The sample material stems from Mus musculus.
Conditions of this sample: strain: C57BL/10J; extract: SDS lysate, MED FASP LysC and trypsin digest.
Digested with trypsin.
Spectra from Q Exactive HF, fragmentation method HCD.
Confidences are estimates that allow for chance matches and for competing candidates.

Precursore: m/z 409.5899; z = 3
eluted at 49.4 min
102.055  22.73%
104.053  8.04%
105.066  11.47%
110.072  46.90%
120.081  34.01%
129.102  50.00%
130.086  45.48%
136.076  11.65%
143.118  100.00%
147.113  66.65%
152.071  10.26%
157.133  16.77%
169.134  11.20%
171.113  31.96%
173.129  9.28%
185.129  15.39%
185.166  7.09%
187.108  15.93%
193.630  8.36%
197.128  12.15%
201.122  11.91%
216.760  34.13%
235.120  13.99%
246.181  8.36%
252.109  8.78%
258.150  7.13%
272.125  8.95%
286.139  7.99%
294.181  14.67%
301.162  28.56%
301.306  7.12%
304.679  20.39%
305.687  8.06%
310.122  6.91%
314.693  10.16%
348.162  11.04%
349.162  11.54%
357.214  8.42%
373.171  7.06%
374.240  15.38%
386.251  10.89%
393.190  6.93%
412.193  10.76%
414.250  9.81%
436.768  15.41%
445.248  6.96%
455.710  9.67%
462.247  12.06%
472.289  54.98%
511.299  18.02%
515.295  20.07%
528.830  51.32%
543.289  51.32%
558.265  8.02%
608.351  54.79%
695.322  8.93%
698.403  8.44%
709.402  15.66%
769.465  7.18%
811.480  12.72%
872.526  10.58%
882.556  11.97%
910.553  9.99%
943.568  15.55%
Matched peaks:
y1 +K 147.113
y2 +V 246.181
y8 872.526
y8^2 436.768
y9 +A 943.568
y9^2 472.289
y10^2 +I 528.830
b2 +AV 171.113
y1-H2O 129.102
y1-NH3 130.086
y6-NH3^2 314.693
a2 143.118
Candidate sequences:
1. AVIALNRGVSVK | probable, 90%
Error: -2.3 ppm; Matched intensity: 37%; Backbone bonds with an ion: 5 of 11; Source protein: Glycerophosphocholine phosphodiesterase GPCPD1 (Gpcpd1, Q8C0L9); Protein positions: 54-65; Order not shown by the fragments: A1-V2, L5-S10
Looks chimeric with: GSRIELGDVTPHNIK (4+), giving b3 301.162, y3 374.240, y4 511.299, b5 543.289, y5 608.351, y6 709.402